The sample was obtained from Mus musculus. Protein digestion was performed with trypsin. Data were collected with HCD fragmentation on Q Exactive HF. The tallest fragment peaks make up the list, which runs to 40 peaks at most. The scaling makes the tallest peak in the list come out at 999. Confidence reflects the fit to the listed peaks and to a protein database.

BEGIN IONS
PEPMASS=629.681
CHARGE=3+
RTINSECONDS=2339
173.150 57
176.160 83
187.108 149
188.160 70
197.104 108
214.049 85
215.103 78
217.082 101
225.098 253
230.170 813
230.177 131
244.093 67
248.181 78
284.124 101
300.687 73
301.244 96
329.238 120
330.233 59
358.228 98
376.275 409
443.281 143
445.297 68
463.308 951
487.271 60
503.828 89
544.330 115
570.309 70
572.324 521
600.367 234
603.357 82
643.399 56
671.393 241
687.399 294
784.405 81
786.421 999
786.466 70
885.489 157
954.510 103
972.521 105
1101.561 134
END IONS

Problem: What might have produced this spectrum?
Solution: (tmt)-VNEVDVSEVSHSK(tmt)
P(correct): 99%

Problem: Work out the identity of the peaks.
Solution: int. VS (187.108); int. SH-CO (197.104); int. VD (215.103); int. SE (217.082); int. SH (225.098); cleaved tag (230.170); int. NE (244.093); y3 2+ (300.687); a1 (301.244); b1 (329.238); y1 (376.275); b2 (443.281); y2-H2O (445.297); y2 (463.308); a3 (544.330); b3 (572.324); y3 (600.367); a4 (643.399); b4 (671.393); y4 (687.399); b5 (786.421); y5 (786.466); b6 (885.489); b7-H2O (954.510); b7 (972.521); b8 (1101.561)

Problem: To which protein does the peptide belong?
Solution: Disks large homolog 2 (Dlg2, Q91XM9), residues 153 to 165.

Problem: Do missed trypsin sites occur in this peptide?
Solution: None.

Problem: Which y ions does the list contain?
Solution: y1, y2, y3, y4 and y5.